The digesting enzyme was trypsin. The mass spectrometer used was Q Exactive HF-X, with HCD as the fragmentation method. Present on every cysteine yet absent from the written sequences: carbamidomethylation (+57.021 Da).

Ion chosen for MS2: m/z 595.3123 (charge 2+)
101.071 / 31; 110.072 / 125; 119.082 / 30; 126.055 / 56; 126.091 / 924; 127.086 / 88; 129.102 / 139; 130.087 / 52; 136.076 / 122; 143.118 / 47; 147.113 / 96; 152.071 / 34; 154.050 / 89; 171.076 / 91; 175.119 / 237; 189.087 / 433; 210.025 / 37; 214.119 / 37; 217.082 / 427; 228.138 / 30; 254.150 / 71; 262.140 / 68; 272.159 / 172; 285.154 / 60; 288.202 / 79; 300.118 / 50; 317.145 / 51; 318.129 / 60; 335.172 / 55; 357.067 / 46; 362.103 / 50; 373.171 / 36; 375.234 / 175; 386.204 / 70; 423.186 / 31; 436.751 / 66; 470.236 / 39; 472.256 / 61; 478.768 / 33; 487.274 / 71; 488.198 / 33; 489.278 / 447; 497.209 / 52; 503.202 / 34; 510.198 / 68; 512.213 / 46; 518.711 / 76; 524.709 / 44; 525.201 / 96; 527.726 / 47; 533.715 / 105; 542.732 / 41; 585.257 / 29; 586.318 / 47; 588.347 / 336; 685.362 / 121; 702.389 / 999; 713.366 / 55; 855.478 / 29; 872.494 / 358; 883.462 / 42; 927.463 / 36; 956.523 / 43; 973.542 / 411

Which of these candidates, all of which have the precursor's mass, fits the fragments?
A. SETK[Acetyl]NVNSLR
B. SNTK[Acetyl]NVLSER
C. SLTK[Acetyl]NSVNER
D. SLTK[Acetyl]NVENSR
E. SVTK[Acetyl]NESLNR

Answer A: SETK[Acetyl]NVNSLR.

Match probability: 99%
Fragment assignments:
K(ac)-17 immonium	126.091
K(ac) immonium	143.118
y1	175.119
a2	189.087
internal NV	214.119
b2	217.082
internal TK[Acetyl]-18	254.150
internal TK[Acetyl]	272.159
internal K[Acetyl]N	285.154
y2	288.202
b3-18	300.118
b3	318.129
y3	375.234
internal TK[Acetyl]N	386.204
y7^2	436.751
y4-17	472.256
y8^2	487.274
y4	489.278
b5-17	585.257
y5	588.347
y6-17	685.362
y6	702.389
y7	872.494
y8-17	956.523
y8	973.542